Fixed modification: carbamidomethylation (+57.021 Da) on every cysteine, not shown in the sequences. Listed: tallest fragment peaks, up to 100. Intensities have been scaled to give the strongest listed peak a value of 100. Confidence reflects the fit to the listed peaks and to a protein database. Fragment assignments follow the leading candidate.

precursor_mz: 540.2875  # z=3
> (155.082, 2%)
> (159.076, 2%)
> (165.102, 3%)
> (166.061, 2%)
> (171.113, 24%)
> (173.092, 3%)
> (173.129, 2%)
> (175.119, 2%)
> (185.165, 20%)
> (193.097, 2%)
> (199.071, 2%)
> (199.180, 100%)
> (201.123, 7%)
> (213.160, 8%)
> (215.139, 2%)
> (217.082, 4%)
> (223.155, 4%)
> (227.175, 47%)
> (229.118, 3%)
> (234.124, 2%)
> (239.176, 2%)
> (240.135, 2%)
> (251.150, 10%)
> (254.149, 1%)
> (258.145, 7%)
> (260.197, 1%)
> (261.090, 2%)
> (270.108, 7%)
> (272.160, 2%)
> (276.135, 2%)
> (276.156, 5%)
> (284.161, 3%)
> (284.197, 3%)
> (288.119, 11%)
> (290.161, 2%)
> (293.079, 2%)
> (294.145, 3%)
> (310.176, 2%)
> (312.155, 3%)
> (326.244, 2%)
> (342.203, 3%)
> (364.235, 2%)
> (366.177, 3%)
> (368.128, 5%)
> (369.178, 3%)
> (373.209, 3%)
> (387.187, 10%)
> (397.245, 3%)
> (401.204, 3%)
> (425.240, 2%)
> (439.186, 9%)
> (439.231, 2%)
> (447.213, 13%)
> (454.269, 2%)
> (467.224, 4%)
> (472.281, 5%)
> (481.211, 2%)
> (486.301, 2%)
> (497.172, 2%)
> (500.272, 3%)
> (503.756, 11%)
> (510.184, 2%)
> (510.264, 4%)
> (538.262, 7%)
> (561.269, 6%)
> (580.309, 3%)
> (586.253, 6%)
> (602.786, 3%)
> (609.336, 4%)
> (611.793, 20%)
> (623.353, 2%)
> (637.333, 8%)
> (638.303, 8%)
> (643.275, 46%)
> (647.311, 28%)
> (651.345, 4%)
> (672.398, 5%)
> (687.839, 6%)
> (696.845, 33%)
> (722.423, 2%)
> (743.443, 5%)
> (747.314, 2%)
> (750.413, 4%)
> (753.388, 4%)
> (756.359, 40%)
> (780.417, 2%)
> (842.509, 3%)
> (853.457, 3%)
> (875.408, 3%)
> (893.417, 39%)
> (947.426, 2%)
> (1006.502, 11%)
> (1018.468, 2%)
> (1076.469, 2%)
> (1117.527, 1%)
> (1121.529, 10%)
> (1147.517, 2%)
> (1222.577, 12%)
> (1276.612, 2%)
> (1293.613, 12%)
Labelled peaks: 155.082 = int. AT-H2O, 171.113 = int. VA, 173.092 = int. AT, 185.165 = int. LV-CO, 199.071 = int. TD-H2O, 199.180 = a(2)+, 201.123 = int. DI-CO, 213.160 = int. LV, 217.082 = int. TD, 223.155 = int. IH-CO, 227.175 = b(2)+, 229.118 = int. DI, 251.150 = int. IH, 254.149 = int. VAT-H2O, 258.145 = y(2)-H2O+, 270.108 = int. ATD-H2O, 272.160 = int. VAT, 276.156 = y(2)+, 284.197 = int. LVA, 288.119 = int. ATD, 293.079 = int. M(diox)E, 326.244 = b(3)+, 364.235 = int. IHL, 366.177 = int. DIH, 368.128 = int. GFM(diox), 387.187 = int. VATD, 401.204 = int. ATDI, 439.186 = y(3)+, 447.213 = y(7)++, 467.224 = int. TDIH, 481.211 = int. LGFM(diox), 497.172 = int. GFM(diox)E, 503.756 = y(8)++, 561.269 = y(9)++, 586.253 = y(4)+, 602.786 = y(10)-H2O++, 611.793 = y(10)++, 638.303 = y(11)-H2O++, 643.275 = y(5)+, 647.311 = y(11)++, 687.839 = y(12)-H2O++, 696.845 = y(12)++, 753.388 = y(13)++, 756.359 = y(6)+, 875.408 = y(7)-H2O+, 893.417 = y(7)+, 1006.502 = y(8)+, 1121.529 = y(9)+, 1222.577 = y(10)+, 1293.613 = y(11)+
Best candidate: ILVATDIHLGFM(diox)EK (0.90)
Chemical formula: C73H119N17O22S
Calculated monoisotopic mass: 1617.8436 Da
Backbone bonds with an ion: 12 of 13
Organism: Homo sapiens
Order not shown by the fragments: E13-K14

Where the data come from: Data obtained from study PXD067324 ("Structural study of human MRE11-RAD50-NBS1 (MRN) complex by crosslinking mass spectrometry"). Sample organism: Homo sapiens. Sample details: material: purified recombinant MRN complex with ATM and DNA; strain: Expi293F (expression host); treatment: BS3 crosslinking with 80 bp dsDNA, ATP and ATM; extract: in-gel trypsin digest. Proteins were digested with trypsin. Instrument used: Orbitrap Exploris 480. These are deconvoluted peaks, so an ion of higher charge, the precursor included, can appear at its 1+ m/z.